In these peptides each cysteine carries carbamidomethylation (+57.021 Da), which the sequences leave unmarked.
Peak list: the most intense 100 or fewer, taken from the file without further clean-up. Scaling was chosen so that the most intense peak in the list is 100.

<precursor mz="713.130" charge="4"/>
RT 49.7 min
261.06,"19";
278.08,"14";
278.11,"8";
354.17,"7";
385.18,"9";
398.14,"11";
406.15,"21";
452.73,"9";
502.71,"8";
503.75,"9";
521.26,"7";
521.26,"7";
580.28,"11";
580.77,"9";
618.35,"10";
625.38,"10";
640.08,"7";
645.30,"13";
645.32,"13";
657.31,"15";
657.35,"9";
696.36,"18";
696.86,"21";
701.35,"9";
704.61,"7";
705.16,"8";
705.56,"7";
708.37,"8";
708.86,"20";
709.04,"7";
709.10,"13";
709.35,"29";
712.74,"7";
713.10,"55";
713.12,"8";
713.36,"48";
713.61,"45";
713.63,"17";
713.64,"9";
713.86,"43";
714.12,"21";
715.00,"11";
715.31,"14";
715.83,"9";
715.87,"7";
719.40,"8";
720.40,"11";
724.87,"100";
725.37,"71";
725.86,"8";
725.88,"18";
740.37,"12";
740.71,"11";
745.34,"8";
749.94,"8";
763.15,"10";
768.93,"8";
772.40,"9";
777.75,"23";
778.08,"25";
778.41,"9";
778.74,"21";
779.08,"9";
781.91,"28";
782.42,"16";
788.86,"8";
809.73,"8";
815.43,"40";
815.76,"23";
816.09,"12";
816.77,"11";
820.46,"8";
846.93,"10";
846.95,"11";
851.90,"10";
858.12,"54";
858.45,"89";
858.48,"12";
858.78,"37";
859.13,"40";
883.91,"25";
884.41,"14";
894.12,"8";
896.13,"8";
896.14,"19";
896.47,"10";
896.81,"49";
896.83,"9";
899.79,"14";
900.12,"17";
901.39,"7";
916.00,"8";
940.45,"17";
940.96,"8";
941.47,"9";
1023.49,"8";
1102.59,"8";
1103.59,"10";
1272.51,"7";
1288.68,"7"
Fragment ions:
- 618.35: y5
- 719.40: y6 +T
- 820.46: y7 +T
- 696.86: y12^2
- 724.87: y13^2 +G
- 781.91: y14^2 +L
- 815.43: y21^3
- 278.08: b2 +YN
- 406.15: b3 +Q
- 580.28: b9^2
- 1288.68: b10 +E
- 858.78: b15^2
- 261.06: b2-NH3
- 884.41: b7-NH3
- 701.35: b11^2 or y6-H2O
- 708.86: precursor-H2O^4
Candidate: YNQLIRIEEELGGEAKWTTAMLRK [near certain, 99%]
Elemental formula: C126H205N35O38S
Calculated mass: 2848.4905 Da
Explained intensity: 21%
Bonds covered: 10 of 23
Source protein: phosphopyruvate hydratase (eno02, Q9LEK7)
Location: 408-431
Observed mass: 2848.491 Da
Order taken from the database: Y1-N2, L4-E9, G13-A15, K16-W17, A20-K24

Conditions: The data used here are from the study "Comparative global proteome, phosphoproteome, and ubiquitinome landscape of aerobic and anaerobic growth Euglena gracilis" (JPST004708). The sample comes from Euglena gracilis. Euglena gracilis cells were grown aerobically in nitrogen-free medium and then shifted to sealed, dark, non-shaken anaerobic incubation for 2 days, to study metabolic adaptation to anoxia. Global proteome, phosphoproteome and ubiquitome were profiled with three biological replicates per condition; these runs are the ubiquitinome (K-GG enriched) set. Enzymatic digestion was performed using trypsin. Low-resolution MS/MS; allow 0.5 m/z on fragment masses.